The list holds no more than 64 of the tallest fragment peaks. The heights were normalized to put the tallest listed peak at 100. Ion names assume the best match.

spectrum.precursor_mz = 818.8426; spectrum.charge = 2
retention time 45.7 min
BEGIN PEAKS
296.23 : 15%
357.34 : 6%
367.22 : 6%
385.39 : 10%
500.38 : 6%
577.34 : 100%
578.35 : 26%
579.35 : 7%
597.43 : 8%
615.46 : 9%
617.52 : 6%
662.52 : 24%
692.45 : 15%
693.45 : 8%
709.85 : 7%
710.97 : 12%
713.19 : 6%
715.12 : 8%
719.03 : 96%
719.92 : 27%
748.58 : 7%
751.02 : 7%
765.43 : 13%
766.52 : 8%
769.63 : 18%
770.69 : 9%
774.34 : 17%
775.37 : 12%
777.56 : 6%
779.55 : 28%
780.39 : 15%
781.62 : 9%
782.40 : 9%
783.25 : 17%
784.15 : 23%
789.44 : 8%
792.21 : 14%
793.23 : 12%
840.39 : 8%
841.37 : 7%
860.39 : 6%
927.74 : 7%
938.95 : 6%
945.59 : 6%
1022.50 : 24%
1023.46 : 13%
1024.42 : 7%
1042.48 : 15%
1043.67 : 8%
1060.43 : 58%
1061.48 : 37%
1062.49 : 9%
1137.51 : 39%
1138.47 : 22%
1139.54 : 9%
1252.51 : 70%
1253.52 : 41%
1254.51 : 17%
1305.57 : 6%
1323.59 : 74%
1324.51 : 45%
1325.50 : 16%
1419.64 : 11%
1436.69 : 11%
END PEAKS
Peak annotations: y5 = 577.34 | y12²⁺ = 719.03 | y11 = 1323.59 | y10 = 1252.51 | b9 = 1060.43 | y11 isotope = 1324.51 | y10 isotope = 1253.52 | y9 = 1137.51 | b9 isotope = 1061.48 | y7 = 779.55 | y5 isotope = 578.35 | y11²⁺ = 662.52 | y8 = 1022.50 | y9 isotope = 1138.47 | y13²⁺ = 769.63 | y6 = 692.45 | b3-H2O = 296.23 | y7 isotope = 780.39 | b9-H2O = 1042.48 | y8 isotope = 1023.46 | b12 = 1419.64 | y12 = 1436.69 | b4 = 385.39 | b6 = 615.46 | b6-H2O = 597.43 | y6 isotope = 693.45 | b7-H2O = 840.39 | b9-H2O isotope = 1043.67 | y12-H2O²⁺ = 709.85 | a4 = 357.34 | b8 = 945.59 | y11-H2O = 1305.57 | b4-H2O = 367.22 | b5 = 500.38
Proposed peptides:
* VTIADDY[Phospho]SDPFDAK (prob. 0.99)
Modified residues: phosphorylation on Y7
Theoretical neutral mass: 1635.6705 Da
Intensity explained: 73%
Bond coverage: 10 of 13
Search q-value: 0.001
Species: Homo sapiens
Order not shown by the fragments: P10-D12, A13-K14

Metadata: The specimen is from Homo sapiens. Sample details: strain: HEK293 SHP2 knockout; material: cells; genotype: wild-type SHP2; treatment: EGF; extract: global, PT66 phosphotyrosine antibody and PolyMAC enrichment. Proteins were cut into peptides with trypsin. Instrument: LTQ Orbitrap Velos, CID. MS2 resolution: low (0.5 m/z tolerance).